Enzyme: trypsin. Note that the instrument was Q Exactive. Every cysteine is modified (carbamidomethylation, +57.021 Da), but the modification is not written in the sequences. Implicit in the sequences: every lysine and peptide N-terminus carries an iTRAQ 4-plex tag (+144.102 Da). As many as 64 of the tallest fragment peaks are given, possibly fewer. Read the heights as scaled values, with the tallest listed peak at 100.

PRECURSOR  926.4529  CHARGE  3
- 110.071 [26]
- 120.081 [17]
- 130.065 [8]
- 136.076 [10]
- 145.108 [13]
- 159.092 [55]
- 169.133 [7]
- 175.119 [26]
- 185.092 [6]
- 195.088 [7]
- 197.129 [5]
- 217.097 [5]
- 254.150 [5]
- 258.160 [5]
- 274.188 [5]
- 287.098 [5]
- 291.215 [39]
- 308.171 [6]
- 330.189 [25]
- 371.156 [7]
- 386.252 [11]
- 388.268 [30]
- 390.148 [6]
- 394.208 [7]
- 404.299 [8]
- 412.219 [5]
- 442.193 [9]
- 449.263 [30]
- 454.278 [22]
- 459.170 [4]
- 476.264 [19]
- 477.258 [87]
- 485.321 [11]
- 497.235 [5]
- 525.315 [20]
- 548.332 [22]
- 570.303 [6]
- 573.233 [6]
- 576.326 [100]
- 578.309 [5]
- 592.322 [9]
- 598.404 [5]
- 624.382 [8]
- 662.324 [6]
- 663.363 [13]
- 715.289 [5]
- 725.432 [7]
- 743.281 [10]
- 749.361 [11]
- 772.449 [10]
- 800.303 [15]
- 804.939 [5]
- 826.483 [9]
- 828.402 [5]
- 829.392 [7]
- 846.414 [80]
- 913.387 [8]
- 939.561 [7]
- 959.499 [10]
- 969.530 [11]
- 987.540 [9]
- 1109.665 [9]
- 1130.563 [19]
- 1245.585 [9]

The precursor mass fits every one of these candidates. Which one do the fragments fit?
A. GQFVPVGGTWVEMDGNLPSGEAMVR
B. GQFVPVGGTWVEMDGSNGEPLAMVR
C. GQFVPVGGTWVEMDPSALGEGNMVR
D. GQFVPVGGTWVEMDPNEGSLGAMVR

A = GQFVPVGGTWVEMDGNLPSGEAMVR.

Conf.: high
Peak labels:
* 120.081 = imm(F)
* 145.108 = whole tag
* 159.092 = imm(W)
* 169.133 = VP-CO internal
* 175.119 = y1
* 185.092 = PS internal
* 197.129 = VP internal
* 254.150 = PVG internal
* 274.188 = y2
* 287.098 = DGN internal
* 330.189 = b2
* 371.156 = PSGE internal
* 412.219 = NLPS internal
* 442.193 = PSGEA internal
* 449.263 = a3
* 476.264 = y4
* 477.258 = b3
* 548.332 = a4
* 573.233 = PSGEAM internal
* 576.326 = b4
* 662.324 = y6
* 749.361 = y7
* 772.449 = b6
* 828.402 = y8-H2O
* 829.392 = y8-NH3
* 846.414 = y8
* 959.499 = y9
* 969.530 = b9-H2O
* 987.540 = b9
* 1130.563 = y11
* 1245.585 = y12